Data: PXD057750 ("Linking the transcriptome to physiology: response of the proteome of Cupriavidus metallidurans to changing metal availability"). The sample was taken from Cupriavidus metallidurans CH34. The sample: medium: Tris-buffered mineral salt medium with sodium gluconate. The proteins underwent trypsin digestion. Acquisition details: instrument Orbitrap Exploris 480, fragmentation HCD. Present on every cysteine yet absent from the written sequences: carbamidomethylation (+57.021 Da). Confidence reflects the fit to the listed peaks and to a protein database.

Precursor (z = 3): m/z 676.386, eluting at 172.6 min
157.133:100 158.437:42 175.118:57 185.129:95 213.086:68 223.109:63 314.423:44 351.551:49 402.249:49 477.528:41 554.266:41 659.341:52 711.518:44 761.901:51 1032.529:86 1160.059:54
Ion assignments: 175.12 y1 +R; 402.25 y3 +LN; 1032.53 y9; 185.13 b2 +AI; 157.13 a2
Best match: AIAIDLLATLHAHIGDLNR (toss-up)
Observed mass: 2026.136 Da